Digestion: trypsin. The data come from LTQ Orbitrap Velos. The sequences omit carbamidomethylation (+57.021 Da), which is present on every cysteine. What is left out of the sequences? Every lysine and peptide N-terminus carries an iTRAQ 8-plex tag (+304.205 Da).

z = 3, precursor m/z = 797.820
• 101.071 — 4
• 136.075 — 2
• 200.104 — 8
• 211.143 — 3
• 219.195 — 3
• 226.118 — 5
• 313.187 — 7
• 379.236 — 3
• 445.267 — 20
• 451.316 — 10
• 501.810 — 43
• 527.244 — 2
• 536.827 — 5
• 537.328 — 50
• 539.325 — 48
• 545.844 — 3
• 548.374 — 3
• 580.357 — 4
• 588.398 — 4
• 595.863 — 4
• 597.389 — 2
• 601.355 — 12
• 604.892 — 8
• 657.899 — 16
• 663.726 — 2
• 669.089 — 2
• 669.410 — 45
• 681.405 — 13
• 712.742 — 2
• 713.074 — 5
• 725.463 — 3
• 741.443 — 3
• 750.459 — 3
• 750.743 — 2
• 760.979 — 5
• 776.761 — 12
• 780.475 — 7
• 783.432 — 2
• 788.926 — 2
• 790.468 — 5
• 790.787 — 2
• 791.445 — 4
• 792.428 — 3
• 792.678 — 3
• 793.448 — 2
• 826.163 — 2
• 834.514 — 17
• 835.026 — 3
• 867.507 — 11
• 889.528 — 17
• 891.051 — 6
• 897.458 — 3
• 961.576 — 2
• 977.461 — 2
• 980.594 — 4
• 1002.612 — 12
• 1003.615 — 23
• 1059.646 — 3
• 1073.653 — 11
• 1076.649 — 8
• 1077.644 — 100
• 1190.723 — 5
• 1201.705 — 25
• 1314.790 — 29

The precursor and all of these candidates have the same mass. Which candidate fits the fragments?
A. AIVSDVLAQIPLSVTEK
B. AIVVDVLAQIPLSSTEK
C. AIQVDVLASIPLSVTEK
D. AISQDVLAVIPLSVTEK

Choice A (AIVSDVLAQIPLSVTEK).

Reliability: firm, 99%
Identified fragments:
451.316: y1
580.357: y2
681.405: y3
780.475: y4
867.507: y5
980.594: y6
1077.644: y7
539.325: y7++
1190.723: y8
595.863: y8++
588.398: b3
790.468: b5
889.528: b6
1002.612: b7
1073.653: b8
1201.705: b9
1314.790: b10
1059.646: y7-H2O
200.104: int AQ
211.143: int IP
313.187: int LAQ
101.071: Imm-Q